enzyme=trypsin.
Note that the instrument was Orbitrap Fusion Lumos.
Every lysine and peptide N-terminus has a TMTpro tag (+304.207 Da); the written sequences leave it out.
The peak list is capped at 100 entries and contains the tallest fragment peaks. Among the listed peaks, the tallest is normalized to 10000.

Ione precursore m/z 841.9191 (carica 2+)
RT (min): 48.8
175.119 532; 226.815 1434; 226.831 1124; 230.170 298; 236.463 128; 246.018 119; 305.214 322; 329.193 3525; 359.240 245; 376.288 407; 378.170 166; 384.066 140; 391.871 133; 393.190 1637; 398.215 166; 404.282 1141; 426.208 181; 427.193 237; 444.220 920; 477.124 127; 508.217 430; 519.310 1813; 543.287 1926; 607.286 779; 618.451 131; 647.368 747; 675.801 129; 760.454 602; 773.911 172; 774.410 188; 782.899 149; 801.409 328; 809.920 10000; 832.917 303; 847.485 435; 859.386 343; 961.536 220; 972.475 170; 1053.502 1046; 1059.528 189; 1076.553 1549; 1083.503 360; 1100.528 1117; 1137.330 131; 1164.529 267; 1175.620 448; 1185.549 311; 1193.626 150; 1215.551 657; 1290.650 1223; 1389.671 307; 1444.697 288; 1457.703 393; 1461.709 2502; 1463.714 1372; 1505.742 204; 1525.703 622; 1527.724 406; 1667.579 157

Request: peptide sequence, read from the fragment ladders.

The precursor, m/z 841.9191 with charge state 2+, has neutral mass 1681.824 Da.

The y series goes from the C-terminus, and its starting value is water plus a proton (19.018):
y1 175.119: +156.101 = R
y3 393.190: +218.071 = a gap that could be A + M(+15.99), or M + S
y4 508.217: +115.027 = a mass that would fit D
y5 607.286: +99.069 = V
y(n) 1164.529: +557.243 = a gap that this step does not resolve
MH+ - last y ion: 518.30 = a gap that could be D + V, after taking off the terminal +304.21

Series: b; read from: N-terminus; start: a proton (1.007):
b1 404.282: +403.275 = V with the terminal +304.21
b2 519.310: +115.028 = D
b3 647.368: +128.058 = Q
b4 760.454: +113.086 = L/I
b5 847.485: +87.031 = S
b7 1076.553: +229.068 = a gap that could be D + N
b8 1175.620: +99.067 = V
b9 1290.650: +115.030 = a mass that would fit D
Difference between MH+ less water and the last b ion: 374.17 = a gap that this step does not resolve

Putting the steps together: VDQLS[gap 229.068]V[gap 115.030][gap 218.071]R. This is not a full sequence. I and L are not distinguished.

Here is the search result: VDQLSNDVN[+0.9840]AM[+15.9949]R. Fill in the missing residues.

229.068 = ND (calculated 229.070)
115.030 = N[+0.9840] (calculated 115.027)
218.071 = AM[+15.9949] (calculated 218.073)
Peptide mass: 1681.827 Da (calculated).

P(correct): 0.99
Fragment assignments: y1 +R = 175.12, y3 +AM[+15.9949] = 393.19, y4 +N[+0.9840] = 508.22, y5 +V = 607.29, y10 = 1164.53, b1 +V = 404.28, b2 +D = 519.31, b3 +Q = 647.37, b4 +L = 760.45, b5 +S = 847.49, b7 +ND = 1076.55, b8 +V = 1175.62, b9 +N[+0.9840] = 1290.65, y3-CH4SO = 329.19, y4-CH4SO = 444.22, y5-CH4SO = 543.29, y8-CH4SO = 859.39, y9-CH4SO = 972.48, y10-CH4SO = 1100.53, y11-CH4SO = 1215.55, b7-NH3 = 1059.53, a1 = 376.29, p-CH4SO^2+ = 809.92, p-H2O^2+ = 832.92, tag ion = 305.21